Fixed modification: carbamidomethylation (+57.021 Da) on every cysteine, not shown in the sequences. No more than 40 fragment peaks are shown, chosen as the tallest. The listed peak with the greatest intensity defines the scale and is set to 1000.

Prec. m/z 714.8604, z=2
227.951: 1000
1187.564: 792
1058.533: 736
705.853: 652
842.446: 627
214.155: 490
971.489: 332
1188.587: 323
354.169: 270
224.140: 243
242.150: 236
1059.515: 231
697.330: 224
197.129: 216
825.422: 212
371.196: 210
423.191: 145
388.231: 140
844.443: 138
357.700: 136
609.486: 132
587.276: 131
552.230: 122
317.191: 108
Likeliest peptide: QLQ(+0.98)SEQPQTAAAR
How sure: 99%
Modified residues: deamidation on Q3
Bonds covered: 7 of 12
Peak assignments: y11 = 1187.564, y10 = 1058.533, prec-H2O(2+) = 705.853, y8 = 842.446, a2 = 214.155, y9 = 971.489, b3-NH3 = 354.169, b2-H2O = 224.140, b2 = 242.150, y8-NH3 = 825.422, b3 = 371.196, y4 = 388.231, y7(2+) = 357.700, b5 = 587.276, y3 = 317.191

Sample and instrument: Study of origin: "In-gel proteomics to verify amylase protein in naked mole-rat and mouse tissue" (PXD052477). The study covers Mus musculus and Heterocephalus glaber. Sample details: extract: in-gel tryptic digest. Protease for the digest: trypsin. The fragmentation method was HCD, and the measurements were made on Orbitrap Exploris 480.